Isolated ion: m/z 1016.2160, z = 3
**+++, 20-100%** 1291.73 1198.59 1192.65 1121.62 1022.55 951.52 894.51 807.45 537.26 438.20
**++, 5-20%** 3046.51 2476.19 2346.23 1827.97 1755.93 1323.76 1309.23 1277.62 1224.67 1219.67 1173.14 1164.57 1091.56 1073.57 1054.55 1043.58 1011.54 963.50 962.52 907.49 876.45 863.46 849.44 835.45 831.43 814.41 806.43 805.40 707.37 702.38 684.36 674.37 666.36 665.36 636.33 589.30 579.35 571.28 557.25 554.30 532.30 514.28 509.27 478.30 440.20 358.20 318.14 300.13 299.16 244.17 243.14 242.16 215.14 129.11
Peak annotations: {"478.30": "y4", "579.35": "y5", "807.45": "y7", "894.51": "y8", "951.52": "y9", "1022.55": "y10", "1121.62": "y11", "1192.65": "y12", "1291.73": "y13", "1827.97": "y18", "1173.14": "y22²⁺", "318.14": "b3", "702.38": "b7", "849.44": "b8", "962.52": "b9", "1091.56": "b10", "1219.67": "b11", "707.37": "b13²⁺", "1755.93": "b16", "963.50": "b18²⁺", "571.28": "b6-H2O", "684.36": "b7-H2O", "831.43": "b8-H2O", "1073.57": "b10-H2O", "674.37": "a7", "215.14": "internal LT"}
Leading candidate: STELTGLFLEKPPENVVAVAGSDITFIAK (prob. 0.99)
Modified residues: none
Formula: C139H224N32O44
Calculated monoisotopic mass: 3045.6274 Da
Mass error: -0.4 ppm
Intensity explained: 56%
Cleavages seen: 16 of 28

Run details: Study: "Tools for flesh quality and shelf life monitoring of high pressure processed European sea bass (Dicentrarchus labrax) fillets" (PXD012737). Sample from Dicentrarchus labrax. Protease used: trypsin. The instrument used was TripleTOF 5600.